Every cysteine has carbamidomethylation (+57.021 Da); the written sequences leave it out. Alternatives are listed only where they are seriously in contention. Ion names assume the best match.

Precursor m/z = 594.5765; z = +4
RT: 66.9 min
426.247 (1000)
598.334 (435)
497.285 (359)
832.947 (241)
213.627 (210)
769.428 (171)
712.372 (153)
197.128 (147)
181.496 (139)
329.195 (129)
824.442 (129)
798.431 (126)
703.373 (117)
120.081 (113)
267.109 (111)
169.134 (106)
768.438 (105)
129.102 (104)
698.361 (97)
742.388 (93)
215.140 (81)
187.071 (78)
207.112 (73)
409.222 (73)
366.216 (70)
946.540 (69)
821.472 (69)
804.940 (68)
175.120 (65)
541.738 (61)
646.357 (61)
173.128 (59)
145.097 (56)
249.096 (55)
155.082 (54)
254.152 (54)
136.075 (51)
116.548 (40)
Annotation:
| m/z | ion |
|---|---|
| 175.120 | y1 +R |
| 329.195 | y3 +PG |
| 426.247 | y4 +P |
| 213.627 | y4^2 |
| 497.285 | y5 +A |
| 598.334 | y6 +T |
| 768.438 | y8 +GL |
| 267.109 | b2 +EH |
| 712.372 | b12^2 |
| 832.947 | b15^2 +IAG |
| 409.222 | y4-17 |
| 821.472 | y9-18 |
| 249.096 | b2-18 |
| 703.373 | b12-18^2 |
| 155.082 | PG internal |
| 169.134 | PV-28 internal |
| 197.128 | PV internal |
| 215.140 | LT internal |
| 120.081 | imm F |
Top candidate: EHNKEQKPVVSFIAGLTAPPGR
Assignment confidence: 90%
Molecular formula: C106H171N31O31; Intensity explained: 69%; Cleavages seen: 9 of 21; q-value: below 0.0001; Source protein: Succinate--CoA ligase [ADP-forming] subunit alpha, mitochondrial (SCSA, A0A125YS60); Position in protein: 261-282; Taxon: Toxoplasma gondii; Observed mass: 2374.277 Da

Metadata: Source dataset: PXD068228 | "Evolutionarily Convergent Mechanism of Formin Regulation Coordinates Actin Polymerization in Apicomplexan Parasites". The biological source of the sample is Toxoplasma gondii ME49. Enzymatic digestion was performed using trypsin. Which instrument? Orbitrap Eclipse.